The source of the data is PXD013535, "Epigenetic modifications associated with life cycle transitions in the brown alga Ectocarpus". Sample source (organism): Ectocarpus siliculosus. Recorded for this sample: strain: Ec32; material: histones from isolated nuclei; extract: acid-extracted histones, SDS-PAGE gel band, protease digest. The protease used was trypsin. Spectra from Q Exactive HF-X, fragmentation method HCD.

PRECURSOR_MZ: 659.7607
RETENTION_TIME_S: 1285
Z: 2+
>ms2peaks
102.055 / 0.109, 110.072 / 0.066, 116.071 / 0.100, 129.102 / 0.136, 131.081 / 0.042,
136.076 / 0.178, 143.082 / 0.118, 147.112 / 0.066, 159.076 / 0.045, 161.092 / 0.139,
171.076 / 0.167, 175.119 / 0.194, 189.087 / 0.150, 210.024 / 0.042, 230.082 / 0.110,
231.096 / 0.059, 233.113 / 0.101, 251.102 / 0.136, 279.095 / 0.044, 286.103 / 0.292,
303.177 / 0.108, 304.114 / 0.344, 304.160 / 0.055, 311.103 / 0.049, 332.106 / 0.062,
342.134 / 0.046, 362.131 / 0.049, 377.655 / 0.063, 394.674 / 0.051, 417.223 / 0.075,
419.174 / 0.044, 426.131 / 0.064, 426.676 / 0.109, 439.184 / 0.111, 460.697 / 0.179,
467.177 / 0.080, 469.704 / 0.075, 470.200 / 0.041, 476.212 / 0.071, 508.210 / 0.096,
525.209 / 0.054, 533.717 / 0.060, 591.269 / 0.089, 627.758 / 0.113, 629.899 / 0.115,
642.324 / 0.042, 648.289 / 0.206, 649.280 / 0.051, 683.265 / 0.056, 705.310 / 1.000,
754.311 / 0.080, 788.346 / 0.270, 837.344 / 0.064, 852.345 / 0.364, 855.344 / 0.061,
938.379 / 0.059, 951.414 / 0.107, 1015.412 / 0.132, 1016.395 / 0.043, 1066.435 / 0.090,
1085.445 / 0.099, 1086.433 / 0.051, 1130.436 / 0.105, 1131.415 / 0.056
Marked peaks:
705.31	y7
852.35	y8
304.11	b3
286.10	b3-H2O
788.35	y8-CH4SO
648.29	y6
175.12	y1
136.08	imm. Y
171.08	b2-H2O
189.09	b2
161.09	a2
251.10	DY-CO internal
1015.41	y9
627.76	precursor-CH4SO++
439.18	a4
426.68	y8++
303.18	y3
951.41	y9-CH4SO
1130.44	y10
508.21	y9++
1066.44	y10-CH4SO
591.27	y5
467.18	b4
417.22	y4
476.21	y9-CH4SO++
426.13	DYM[+15.9949] internal
279.10	DY internal
Ranking:
- STDYM[+15.9949]GGC[+71.0371]NGAR (good)
Molecular formula: C50H79N17O21S2; Theoretical neutral mass: 1317.5078 Da; Cleavages seen: 9 of 11; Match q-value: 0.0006; Protein match: Catalase is an enzyme, present in all aerobic cells, that decomposes hydrogen peroxide to molecular (CAT, D8LN39); Organism: Ectocarpus siliculosus